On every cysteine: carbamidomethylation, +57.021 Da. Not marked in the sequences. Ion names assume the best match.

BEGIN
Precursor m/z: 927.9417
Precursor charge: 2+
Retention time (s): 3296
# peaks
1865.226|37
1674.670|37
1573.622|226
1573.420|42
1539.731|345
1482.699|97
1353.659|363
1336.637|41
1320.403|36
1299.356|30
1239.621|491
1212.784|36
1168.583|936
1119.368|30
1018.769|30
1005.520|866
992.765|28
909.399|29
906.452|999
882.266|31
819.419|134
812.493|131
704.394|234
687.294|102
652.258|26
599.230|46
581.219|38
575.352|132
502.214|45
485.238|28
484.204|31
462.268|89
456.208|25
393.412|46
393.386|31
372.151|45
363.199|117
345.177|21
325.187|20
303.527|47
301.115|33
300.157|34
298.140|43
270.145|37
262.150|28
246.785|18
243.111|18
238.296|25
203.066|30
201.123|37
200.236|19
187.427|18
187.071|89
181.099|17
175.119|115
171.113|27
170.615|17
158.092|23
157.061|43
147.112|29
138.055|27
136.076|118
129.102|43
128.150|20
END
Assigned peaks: {"175.12": "y1", "262.15": "y2", "363.20": "y3", "462.27": "y4", "575.35": "y5", "704.39": "y6", "819.42": "y7", "906.45": "y8", "1005.52": "y9", "1168.58": "y10", "1239.62": "y11", "1353.66": "y12", "1482.70": "y13", "1539.73": "y14", "203.07": "b2", "502.21": "b5", "687.29": "b7", "158.09": "y1-NH3", "1336.64": "y12-NH3", "298.14": "b3-H2O", "484.20": "b5-H2O", "599.23": "b6-NH3", "171.11": "IG internal", "187.07": "GE internal", "201.12": "SI internal", "300.16": "IGE internal", "301.12": "GEN internal", "372.15": "GENA internal", "136.08": "Imm-Y"}
Ranking:
* N(+0.98)SIGENAYVSDEIVTSR	0.98
Chemical formula: C77H123N21O32 | Calculated mass: 1853.8643 Da | Precursor neutral mass: 1853.869 Da

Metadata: Derived from Schistosoma mansoni. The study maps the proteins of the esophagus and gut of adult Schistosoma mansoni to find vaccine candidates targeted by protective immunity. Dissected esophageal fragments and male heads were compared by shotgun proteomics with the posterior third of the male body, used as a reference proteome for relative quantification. Conditions of this sample: material: esophageal fragment; time: adult, 45 days after mouse infection. Peptides were generated by digestion with trypsin.